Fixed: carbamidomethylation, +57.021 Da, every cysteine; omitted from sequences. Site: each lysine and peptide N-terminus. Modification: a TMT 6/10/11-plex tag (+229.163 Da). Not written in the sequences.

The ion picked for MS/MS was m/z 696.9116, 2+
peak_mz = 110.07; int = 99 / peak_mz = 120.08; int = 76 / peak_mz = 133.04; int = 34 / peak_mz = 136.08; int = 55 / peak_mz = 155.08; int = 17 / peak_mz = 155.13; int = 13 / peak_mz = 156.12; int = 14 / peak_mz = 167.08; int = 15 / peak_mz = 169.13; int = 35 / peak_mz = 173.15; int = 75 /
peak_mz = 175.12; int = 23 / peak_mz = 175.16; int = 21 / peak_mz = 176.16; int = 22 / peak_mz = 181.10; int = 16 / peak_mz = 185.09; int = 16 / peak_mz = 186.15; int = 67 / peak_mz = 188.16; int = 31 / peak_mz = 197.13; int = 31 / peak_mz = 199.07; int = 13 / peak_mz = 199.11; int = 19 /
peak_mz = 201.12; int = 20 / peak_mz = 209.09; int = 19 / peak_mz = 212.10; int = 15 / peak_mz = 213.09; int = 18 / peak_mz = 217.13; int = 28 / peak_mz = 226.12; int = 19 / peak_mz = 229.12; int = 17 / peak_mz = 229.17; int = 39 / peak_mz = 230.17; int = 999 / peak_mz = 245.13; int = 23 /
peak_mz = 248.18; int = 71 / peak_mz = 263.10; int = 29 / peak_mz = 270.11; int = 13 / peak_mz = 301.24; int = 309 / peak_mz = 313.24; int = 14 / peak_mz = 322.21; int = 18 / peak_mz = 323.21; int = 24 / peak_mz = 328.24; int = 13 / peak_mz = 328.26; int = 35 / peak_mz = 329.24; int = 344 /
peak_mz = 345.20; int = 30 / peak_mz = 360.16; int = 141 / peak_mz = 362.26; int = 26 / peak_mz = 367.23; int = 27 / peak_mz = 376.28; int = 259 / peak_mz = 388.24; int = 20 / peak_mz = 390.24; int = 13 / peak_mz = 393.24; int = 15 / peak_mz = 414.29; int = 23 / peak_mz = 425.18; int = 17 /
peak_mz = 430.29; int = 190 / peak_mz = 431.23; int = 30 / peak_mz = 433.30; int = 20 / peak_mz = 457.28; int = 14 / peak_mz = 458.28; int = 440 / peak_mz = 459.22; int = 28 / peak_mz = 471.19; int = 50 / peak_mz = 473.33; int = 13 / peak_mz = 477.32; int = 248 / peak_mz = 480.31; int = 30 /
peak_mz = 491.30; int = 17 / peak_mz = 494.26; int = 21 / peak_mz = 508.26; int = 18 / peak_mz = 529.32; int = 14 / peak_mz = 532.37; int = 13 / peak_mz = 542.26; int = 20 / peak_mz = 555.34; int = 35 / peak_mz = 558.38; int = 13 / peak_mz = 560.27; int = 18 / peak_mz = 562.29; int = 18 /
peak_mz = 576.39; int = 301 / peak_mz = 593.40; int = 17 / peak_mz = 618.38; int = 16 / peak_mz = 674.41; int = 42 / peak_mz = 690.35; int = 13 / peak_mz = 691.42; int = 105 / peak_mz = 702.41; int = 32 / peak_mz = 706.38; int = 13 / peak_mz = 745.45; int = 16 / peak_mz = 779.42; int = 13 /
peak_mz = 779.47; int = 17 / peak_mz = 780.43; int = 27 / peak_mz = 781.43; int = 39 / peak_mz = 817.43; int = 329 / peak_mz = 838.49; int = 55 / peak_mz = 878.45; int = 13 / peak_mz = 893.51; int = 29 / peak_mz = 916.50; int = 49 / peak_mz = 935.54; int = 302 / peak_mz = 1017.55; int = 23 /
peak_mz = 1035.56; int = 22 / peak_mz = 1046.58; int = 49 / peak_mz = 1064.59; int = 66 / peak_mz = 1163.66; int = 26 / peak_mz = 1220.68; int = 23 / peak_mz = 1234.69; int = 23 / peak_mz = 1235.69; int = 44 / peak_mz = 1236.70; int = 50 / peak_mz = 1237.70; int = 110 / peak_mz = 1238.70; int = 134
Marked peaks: 120.08 [imm F], 201.12 [int(VT)], 217.13 [int(PF-CO)], 230.17 [whole tag], 245.13 [int(PF)], 263.10 [int(FN(deam))], 301.24 [a1], 329.24 [b1], 360.16 [int(PFN(deam))], 376.28 [y1], 430.29 [a2], 458.28 [b2], 459.22 [int(PFN(deam)V)], 477.32 [y2], 555.34 [b3], 558.38 [y3-H2O], 560.27 [int(PFN(deam)VT)], 576.39 [y3], 674.41 [a4], 691.42 [y4], 702.41 [b4], 817.43 [b5], 838.49 [y5], 916.50 [b6], 935.54 [y6], 1017.55 [b7], 1046.58 [y7-H2O], 1064.59 [y7]
Hits:
1. VQ(deam)PFN(deam)VTK - almost certain
PTMs: deamidation on Q2 and deamidation on N5
Monoisotopic mass: 1391.8066 Da
Intensity explained: 69%
Protein match: Lysosome-associated membrane glycoprotein 2 (Lamp2, P17047)
Protein positions: 357-364
Observed mass: 1391.809 Da
Residues the ladder does not order: none

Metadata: Material from Mus musculus was analysed. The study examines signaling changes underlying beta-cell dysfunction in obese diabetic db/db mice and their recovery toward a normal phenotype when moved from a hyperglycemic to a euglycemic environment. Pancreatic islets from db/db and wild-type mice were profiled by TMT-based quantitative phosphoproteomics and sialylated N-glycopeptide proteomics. Sample conditions: strain: C57BL/6J; material: pancreatic islets.